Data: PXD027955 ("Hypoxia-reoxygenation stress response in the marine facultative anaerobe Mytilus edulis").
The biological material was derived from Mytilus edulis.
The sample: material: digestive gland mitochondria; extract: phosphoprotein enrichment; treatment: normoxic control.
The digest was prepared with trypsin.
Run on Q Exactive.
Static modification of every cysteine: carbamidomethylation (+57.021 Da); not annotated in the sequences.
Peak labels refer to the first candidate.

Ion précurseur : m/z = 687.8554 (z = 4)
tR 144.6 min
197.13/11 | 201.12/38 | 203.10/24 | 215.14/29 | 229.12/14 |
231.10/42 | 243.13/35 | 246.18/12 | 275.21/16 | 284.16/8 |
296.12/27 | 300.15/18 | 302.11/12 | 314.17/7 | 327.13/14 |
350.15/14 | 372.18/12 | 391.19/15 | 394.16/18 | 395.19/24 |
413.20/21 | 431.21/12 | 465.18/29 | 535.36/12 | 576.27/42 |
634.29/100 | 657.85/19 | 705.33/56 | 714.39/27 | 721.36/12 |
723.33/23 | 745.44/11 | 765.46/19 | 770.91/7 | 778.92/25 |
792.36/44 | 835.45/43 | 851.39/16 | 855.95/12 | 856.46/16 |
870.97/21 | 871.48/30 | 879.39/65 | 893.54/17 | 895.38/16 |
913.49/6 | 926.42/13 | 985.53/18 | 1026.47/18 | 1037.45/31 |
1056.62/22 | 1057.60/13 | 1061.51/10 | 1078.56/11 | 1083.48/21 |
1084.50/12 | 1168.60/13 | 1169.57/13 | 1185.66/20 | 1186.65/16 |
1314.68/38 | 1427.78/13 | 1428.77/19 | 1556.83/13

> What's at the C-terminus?
Lysine, i.e. K.

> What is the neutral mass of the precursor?
Take the m/z, subtract 1.00728, multiply what remains by 4, and you get 2747.392 Da.

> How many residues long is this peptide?
It has 22 residues.

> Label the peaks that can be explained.
b2 201.12, y2 275.21, b3-H2O 284.16, int. DLA 300.15, int. ALE 314.17, int. EIE 372.18, int. TEY 394.16, b4-H2O 413.20, b4 431.21, int. YWD 465.18, y4 535.36, b5-H2O 576.27, y10++ 657.85, y11++ 714.39, y6 765.46, y12++ 778.92, y13++ 835.45, y14++ 870.97, y14++ iso1 871.48, y7 893.54, b7 895.38, y8 1056.62, b9-H2O 1061.51, y9 1185.66, y10 1314.68, y11 1427.78, y12 1556.83

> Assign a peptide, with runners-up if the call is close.
SITEYWDLALEIEEYKTEFLKK
Est. probability: 0.99

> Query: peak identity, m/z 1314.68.
m/z 1314.68 corresponds to y10, i.e. the last 10 residues (EEYKTEFLKK), charge 1+.